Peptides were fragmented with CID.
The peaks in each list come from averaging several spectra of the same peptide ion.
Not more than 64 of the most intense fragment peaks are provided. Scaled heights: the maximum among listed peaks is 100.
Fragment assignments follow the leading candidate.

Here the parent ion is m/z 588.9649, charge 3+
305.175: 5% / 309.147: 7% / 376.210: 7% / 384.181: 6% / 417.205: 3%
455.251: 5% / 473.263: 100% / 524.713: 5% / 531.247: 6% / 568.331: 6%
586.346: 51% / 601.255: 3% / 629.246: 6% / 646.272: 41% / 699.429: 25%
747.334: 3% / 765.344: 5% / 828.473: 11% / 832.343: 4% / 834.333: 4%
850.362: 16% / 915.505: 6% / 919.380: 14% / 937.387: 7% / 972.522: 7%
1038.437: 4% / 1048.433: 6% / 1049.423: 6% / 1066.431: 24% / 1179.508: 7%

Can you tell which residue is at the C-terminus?
Lysine (K).

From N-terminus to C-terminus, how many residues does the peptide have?
Peptide length = 17 residues.

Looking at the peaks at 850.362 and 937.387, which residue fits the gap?
Measured gap 87.025 versus residue mass 87.032: a match to serine (S).

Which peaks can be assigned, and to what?
y3 305.175; y4 376.210; int PTAN 384.181; b4 417.205; y5-H2O 455.251; y5 473.263; b5 531.247; y6-H2O 568.331; y6 586.346; b6-NH3 629.246; b6 646.272; y7 699.429; y8 828.473; b8-H2O 832.343; b8 850.362; y9 915.505; b9-H2O 919.380; b9 937.387; y10 972.522; a10 1038.437; b10 1066.431; b11 1179.508

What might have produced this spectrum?
FPTANDFGSEIIPASAK
Confidence in the match: confident

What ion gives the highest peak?
m/z 473.263 is labelled y5, which refers to the last 5 residues (PASAK), charge 1+.

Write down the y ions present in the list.
y3, y4, y5, y6, y7, y8, y9 and y10.

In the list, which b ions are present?
b4, b5, b6, b8, b9, b10 and b11.